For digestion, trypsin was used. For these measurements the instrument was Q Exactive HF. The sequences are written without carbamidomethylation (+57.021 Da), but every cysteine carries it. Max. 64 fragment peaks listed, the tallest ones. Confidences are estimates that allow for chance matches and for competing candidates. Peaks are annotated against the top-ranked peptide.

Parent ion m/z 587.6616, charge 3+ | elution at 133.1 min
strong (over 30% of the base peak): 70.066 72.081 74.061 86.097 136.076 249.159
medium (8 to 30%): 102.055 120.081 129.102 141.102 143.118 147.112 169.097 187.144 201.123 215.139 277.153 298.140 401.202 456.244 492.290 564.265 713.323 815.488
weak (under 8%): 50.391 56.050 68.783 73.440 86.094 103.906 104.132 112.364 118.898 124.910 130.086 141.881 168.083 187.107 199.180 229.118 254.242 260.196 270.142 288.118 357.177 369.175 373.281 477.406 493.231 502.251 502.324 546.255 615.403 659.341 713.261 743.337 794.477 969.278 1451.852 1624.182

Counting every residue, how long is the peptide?
Number of residues: 16.

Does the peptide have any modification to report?
Modifications to report: none.

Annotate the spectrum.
{"147.112": "y1", "74.061": "y1²⁺", "260.196": "y2", "373.281": "y3", "187.144": "y3²⁺", "502.324": "y4", "615.403": "y5", "815.488": "y7", "492.290": "y9²⁺", "277.153": "b2", "493.231": "b4", "564.265": "b5", "129.102": "y1-H2O", "130.086": "y1-NH3", "546.255": "b5-H2O", "659.341": "b6-H2O", "249.159": "a2", "141.102": "internal-PA-CO", "169.097": "internal-PA", "215.139": "internal-IT", "270.142": "internal-TPA", "288.118": "internal-TDA", "298.140": "internal-PAE", "369.175": "internal-PAEA", "401.202": "internal-ITDA", "70.066": "imm. P", "86.097": "imm. L/I", "102.055": "imm. E", "136.076": "imm. Y"}

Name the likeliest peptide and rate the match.
YITDALTPAEALEILK (very strong, 99%)

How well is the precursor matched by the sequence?
Calculated m/z: 587.6609; error: +1.2 ppm.

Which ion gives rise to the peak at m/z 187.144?
At m/z 187.144: y3²⁺, corresponding to the last 3 residues (ILK), charge 2+.

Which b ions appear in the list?
b2, b4 and b5.

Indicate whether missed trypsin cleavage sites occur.
No missed cleavages.